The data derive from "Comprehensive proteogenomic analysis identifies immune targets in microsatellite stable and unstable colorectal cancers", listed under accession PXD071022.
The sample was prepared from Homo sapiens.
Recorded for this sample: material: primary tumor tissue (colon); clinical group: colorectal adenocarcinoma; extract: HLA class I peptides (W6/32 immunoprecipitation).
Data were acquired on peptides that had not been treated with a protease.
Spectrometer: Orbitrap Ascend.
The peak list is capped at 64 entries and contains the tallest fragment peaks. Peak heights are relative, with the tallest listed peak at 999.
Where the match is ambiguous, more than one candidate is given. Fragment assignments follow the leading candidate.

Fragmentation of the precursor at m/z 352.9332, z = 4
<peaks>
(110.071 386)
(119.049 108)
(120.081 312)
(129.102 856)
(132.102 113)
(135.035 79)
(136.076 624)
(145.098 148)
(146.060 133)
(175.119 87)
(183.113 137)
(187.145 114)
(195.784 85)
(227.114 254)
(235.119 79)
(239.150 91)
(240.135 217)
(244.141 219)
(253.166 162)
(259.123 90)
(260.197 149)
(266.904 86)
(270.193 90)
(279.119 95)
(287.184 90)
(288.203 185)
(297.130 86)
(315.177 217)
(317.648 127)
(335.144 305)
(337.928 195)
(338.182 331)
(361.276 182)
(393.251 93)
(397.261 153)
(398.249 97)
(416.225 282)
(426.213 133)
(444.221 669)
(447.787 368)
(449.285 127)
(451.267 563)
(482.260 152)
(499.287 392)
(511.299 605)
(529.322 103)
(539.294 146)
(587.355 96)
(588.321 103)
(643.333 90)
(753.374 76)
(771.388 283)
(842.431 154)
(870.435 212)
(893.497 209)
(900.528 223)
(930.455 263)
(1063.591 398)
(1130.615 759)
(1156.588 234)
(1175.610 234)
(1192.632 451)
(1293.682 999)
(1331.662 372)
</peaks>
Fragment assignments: 338.18 is y2+ +RY; 451.27 is y3+ +L; 588.32 is y4+ +H; 1063.59 is y7+ +RRY; 1192.63 is y8+ +E; 1293.68 is y9+ +T; 1175.61 is y8-NH3+; 110.07 is imm. H; 136.08 is imm. Y
Hits:
- DTERRYHLRY (near certain, 99%)
Modifications: none
Formula: C61H93N21O18
Calculated mass: 1407.7007 Da
Share of listed intensity explained: 26%
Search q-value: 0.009
Precursor neutral mass: 1407.704 Da